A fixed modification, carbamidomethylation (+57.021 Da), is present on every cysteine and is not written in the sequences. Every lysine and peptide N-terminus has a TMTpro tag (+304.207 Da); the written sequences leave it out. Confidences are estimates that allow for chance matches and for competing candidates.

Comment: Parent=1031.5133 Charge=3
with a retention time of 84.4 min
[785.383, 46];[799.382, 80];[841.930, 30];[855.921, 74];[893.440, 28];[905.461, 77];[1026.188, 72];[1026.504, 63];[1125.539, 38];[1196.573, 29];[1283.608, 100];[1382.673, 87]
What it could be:
#1 LTTPTY(+79.97)GDLNHLVSATMSGVTTCLR, 80%
#2 LTT(+79.97)PTYGDLNHLVSATMSGVTTCLR, 5%
Neutral mass: 3091.518 Da
Ions assigned (first sequence): b11 2+ at 799.38, b12 2+ at 855.92, b13 2+ at 905.46, b16-NH3 2+ at 1026.50, y10 at 1125.54, y11 at 1196.57, y12 at 1283.61, y13 at 1382.67

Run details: The sample analysed here came from Homo sapiens. Conditions of this sample: strain: Cuto28 (ROS1 fusion lung adenocarcinoma cell line); material: cells. Proteolysis was carried out with trypsin. The instrument in this experiment was Q Exactive.